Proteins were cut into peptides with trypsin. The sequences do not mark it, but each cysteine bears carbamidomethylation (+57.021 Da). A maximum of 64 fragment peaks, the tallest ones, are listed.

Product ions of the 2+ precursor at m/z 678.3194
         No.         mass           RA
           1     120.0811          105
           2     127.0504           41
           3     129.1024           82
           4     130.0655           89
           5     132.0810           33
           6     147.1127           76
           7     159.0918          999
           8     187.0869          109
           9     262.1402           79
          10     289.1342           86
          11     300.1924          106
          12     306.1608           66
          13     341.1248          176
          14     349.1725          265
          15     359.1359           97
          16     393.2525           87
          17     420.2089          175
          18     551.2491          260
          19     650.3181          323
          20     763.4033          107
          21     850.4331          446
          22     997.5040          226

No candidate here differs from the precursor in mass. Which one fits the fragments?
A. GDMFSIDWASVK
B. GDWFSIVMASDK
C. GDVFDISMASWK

Answer: B

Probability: 99%
Peak labels: 147.11 (y1), 262.14 (y2), 349.17 (y3), 420.21 (y4), 551.25 (y5), 650.32 (y6), 763.40 (y7), 850.43 (y8), 997.50 (y9), 359.14 (b3), 129.10 (y1-H2O), 341.12 (b3-H2O), 300.19 (internal-SIV), 120.08 (imm. F), 159.09 (imm. W)